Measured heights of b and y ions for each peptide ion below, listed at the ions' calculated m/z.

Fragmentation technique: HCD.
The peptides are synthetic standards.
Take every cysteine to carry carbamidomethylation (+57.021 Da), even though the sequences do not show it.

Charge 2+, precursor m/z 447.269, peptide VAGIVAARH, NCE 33
156.08	450	y1
171.11	340	b2
228.13	460	b3
277.16	80	y5++
312.18	50	y2
333.71	20	y6++
341.22	110	b4
362.22	60	y7++
383.21	110	y3
397.74	60	y8++
454.25	529	y4
553.32	999	y5
666.40	80	y6
723.43	649	y7
794.46	310	y8

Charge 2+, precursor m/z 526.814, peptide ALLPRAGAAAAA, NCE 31
161.09	480	y2
185.13	649	b2
232.13	50	y3
298.21	160	b3
375.73	30	b8++
378.21	30	y9++
411.25	150	b9++
446.77	90	b10++
679.42	20	b7
750.46	130	b8
755.42	859	y9
821.50	519	b9
868.50	200	y10
892.54	999	b10
963.57	100	b11

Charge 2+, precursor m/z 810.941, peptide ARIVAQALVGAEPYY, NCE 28
182.08	30	y1
341.23	10	b3
345.14	230	y2
355.72	30	b7++
412.26	40	b8++
440.30	40	b4
442.20	999	y3
461.80	40	b9++
490.31	80	b10++
511.34	30	b5
525.82	30	b11++
571.24	50	y4
590.35	20	b12++
638.87	10	b13++
639.39	50	b6
699.30	30	y6
710.43	70	b7
798.37	30	y7
823.51	140	b8
922.58	280	b9
979.60	60	b10
1050.64	140	b11
1179.68	759	b12

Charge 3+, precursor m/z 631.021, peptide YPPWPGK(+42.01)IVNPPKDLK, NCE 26
147.11	60	y1
260.20	220	y2
261.12	200	b2
349.22	30	y6++
406.24	10	y7++
434.72	40	b7++
544.26	40	b4
600.37	30	y5
674.40	519	y12++
697.42	190	y6
767.44	70	y13++
811.47	130	y7
815.97	999	y14++
864.50	70	y15++
868.44	80	b7
910.54	50	y8
981.52	70	b8
1023.62	10	y9
1194.63	10	b10
1347.80	120	y12

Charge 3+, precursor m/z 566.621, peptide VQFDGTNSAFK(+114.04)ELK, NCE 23
147.11	50	y1
228.13	360	b2
260.20	50	y2
375.20	20	b3
389.24	40	y3
389.73	40	y5++
425.25	20	y6++
468.76	30	y7++
490.23	10	b4
525.78	30	y8++
604.82	70	y10++
631.38	70	y4
648.30	20	b6
662.33	110	y11++
719.83	10	b12++
735.86	999	y12++
762.34	30	b7
776.38	10	b13++
778.45	190	y5
799.89	130	y13++
920.41	20	b9
936.51	60	y7
1050.56	30	y8

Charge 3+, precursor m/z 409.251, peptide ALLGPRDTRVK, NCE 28
147.11	30	y1
185.13	80	b2
252.17	20	y4++
436.26	30	y7++
464.77	270	y8++
503.33	90	y4
521.31	999	y9++
577.85	130	y10++

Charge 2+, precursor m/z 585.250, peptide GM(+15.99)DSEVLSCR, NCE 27
175.12	70	y1
205.06	400	b2
320.09	220	b3
335.15	130	y2
407.12	110	b4
422.18	659	y3
535.27	869	y4
536.17	80	b5
556.74	50	y9++
634.33	699	y5
635.23	70	b6
748.32	40	b7
763.38	410	y6
850.41	460	y7
965.44	999	y8